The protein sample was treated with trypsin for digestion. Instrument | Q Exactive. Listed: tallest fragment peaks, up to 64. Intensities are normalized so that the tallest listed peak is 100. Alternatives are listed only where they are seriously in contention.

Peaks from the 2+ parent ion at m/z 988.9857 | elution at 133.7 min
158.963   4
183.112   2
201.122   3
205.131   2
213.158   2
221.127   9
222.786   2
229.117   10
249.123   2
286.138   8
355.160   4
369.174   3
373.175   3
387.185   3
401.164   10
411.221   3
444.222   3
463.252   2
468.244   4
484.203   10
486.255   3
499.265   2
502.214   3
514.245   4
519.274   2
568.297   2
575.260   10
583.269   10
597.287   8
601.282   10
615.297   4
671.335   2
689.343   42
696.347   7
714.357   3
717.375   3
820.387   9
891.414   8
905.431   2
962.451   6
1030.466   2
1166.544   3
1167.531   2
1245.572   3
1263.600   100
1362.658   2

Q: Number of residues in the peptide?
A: 20 amino acid residues.

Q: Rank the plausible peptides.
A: IDLGDTVPGFAAMPESAASK (confidence 0.99)

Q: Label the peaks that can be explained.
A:
- 463.25: y5
- 689.34: y7 +PE
- 820.39: y8 +M
- 891.41: y9 +A
- 962.45: y10 +A
- 1166.54: y12 +GF
- 1263.60: y13 +P
- 1362.66: y14 +V
- 229.12: b2 +ID
- 514.25: b5 +LGD
- 615.30: b6 +T
- 714.36: b7 +V
- 575.26: y6-NH3
- 671.34: y7-H2O
- 1245.57: y13-H2O
- 597.29: b6-H2O
- 696.35: b7-H2O
- 201.12: a2
- 486.26: a5
- 286.14: internal-DLG
- 387.19: internal-LGDT
- 401.16: internal-DLGD
- 444.22: internal-PGFAA